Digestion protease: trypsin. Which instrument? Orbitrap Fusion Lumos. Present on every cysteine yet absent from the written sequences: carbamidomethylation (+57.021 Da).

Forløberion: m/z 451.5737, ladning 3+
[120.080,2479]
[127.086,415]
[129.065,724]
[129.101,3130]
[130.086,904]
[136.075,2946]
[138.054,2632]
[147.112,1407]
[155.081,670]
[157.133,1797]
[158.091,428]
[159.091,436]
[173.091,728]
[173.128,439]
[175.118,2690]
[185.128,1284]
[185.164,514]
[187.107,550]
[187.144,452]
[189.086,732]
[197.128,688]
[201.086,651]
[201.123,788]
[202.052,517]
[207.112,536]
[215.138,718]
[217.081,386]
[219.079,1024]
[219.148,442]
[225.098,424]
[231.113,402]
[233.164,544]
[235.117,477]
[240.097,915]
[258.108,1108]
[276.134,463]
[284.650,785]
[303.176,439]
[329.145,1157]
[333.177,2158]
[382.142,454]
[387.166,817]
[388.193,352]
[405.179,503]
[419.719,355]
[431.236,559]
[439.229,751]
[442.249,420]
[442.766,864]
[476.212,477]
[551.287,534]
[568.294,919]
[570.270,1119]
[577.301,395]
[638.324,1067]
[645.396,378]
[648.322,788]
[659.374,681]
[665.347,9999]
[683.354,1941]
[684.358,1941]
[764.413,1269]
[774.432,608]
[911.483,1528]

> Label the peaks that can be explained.
  175.12 y1
  303.18 y2
  431.24 y3
  568.29 y4
  284.65 y4^2+
  665.35 y5
  333.18 y5^2+
  764.41 y6
  911.48 y7
  185.13 b2
  158.09 y1-NH3
  276.13 y4-NH3^2+
  648.32 y5-NH3
  157.13 a2
  173.09 internal-AE-CO
  197.13 internal-VP
  201.09 internal-AE
  235.12 internal-PH
  240.10 internal-EQ-H2O
  258.11 internal-EQ
  329.15 internal-AEQ
  387.17 internal-EQF-H2O
  405.18 internal-EQF
  476.21 internal-AEQF
  120.08 immonium F

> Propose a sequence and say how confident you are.
IAEQFVPHQQR [confident]